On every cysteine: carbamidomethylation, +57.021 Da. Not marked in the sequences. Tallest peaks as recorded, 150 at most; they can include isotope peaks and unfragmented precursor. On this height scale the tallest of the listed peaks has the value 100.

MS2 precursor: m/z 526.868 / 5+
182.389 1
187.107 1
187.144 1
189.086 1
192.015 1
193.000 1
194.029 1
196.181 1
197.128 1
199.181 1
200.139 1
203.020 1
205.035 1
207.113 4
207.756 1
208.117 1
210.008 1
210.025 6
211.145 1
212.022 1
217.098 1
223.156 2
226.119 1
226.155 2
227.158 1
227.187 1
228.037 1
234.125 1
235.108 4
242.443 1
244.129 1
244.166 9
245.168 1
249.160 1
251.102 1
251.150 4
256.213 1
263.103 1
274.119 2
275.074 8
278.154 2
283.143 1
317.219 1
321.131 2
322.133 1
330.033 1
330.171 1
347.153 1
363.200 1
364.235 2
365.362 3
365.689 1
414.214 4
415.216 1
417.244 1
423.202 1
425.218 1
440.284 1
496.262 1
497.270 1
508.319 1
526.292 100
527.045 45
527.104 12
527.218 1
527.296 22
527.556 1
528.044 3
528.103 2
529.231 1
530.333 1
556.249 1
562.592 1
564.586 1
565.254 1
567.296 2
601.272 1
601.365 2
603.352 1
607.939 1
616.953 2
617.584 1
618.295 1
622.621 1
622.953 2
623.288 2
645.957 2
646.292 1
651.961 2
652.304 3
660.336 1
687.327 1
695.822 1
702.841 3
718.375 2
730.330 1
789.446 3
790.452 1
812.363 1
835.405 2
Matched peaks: y2 +PK at 244.17, y4 +PV at 440.28, y5 +Y at 603.35, y6 +D at 718.38, y8++ +FK at 497.27, b3 +YLH at 414.21, b5 +IC at 687.33, y2-H2O at 226.16, a2 at 249.16, y2-H2O 13C at 227.16, y2 13C at 245.17, b3 13C at 415.22
Possible peptides:
1. YLHICANETIHGVEFKDYPVPK, fairly high
Share of listed intensity explained: 8%
Backbone bonds with an ion: 7 of 21
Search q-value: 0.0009
Precursor neutral mass: 2629.304 Da
Stretches of unproven order: Y1-H3, I4-C5, A6-E14, F15-K16, P19-V20, P21-K22

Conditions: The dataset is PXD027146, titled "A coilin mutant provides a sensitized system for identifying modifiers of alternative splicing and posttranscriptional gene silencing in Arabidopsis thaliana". The material is from Arabidopsis thaliana. Recorded for this sample: strain: Col-0; material: seedlings; time: 2 weeks old. Digested with trypsin. MS instrument: Q Exactive | fragmentation: HCD.